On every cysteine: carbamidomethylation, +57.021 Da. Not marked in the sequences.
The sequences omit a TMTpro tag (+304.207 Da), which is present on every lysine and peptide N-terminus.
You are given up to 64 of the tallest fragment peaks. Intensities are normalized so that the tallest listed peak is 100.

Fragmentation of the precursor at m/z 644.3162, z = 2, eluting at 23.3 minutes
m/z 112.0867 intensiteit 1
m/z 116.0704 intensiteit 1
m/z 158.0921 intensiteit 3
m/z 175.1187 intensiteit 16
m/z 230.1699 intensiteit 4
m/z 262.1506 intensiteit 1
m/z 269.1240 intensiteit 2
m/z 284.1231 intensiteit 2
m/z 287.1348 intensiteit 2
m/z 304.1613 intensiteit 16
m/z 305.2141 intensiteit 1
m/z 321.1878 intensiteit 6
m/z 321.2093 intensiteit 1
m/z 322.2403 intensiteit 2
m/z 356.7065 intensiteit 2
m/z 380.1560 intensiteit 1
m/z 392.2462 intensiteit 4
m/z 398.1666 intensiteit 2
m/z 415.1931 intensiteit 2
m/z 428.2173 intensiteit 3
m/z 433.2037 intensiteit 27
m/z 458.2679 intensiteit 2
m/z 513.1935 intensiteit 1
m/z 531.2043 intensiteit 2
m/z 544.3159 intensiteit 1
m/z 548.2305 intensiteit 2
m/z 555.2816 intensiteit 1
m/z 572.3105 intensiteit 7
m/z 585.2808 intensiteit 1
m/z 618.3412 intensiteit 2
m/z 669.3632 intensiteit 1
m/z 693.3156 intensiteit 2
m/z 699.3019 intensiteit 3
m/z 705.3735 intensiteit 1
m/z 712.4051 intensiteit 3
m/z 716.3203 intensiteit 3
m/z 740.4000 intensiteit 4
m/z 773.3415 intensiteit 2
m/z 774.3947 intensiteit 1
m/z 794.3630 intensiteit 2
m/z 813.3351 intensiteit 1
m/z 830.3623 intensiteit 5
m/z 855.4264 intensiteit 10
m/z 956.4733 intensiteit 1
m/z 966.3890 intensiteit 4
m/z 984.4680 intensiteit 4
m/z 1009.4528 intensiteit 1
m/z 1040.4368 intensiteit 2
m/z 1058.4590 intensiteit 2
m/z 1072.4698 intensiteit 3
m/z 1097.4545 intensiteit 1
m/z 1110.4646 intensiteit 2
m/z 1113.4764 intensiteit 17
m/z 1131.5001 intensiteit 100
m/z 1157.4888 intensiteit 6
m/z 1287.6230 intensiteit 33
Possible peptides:
* H[Oxidation]GGPADEER	90%
Chemical formula: C46[13C]7H83N15[15N]2O20 | Theoretical neutral mass: 1286.6176 Da | Mass error: +0.2 ppm | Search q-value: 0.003 | Protein: Superoxide dismutase [Cu-Zn] (Sod1, P08228) | Measured neutral mass: 1286.618 Da
Labelled peaks:
m/z 112.0867: imm R-NH3
m/z 158.0921: y1-NH3
m/z 175.1187: y1
m/z 284.1231: int(PAD)
m/z 287.1348: y2-NH3
m/z 304.1613: y2
m/z 305.2141: whole tag
m/z 415.1931: y3-H2O
m/z 428.2173: b6^2+
m/z 433.2037: y3
m/z 458.2679: b1
m/z 531.2043: y4-NH3
m/z 544.3159: a3
m/z 548.2305: y4
m/z 572.3105: b3
m/z 669.3632: b4
m/z 712.4051: a5
m/z 716.3203: y6
m/z 740.4000: b5
m/z 773.3415: y7
m/z 813.3351: y8-NH3
m/z 830.3623: y8
m/z 855.4264: b6
m/z 956.4733: a7
m/z 984.4680: b7
m/z 1287.6230: parent

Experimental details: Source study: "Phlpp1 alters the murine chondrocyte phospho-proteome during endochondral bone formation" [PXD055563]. The sample analysed here came from Mus musculus. Conditions of this sample: material: chondrocytes; extract: total protein (unenriched); fraction: 05. Proteins were subjected to digestion with trypsin. The instrument was Orbitrap Fusion Lumos.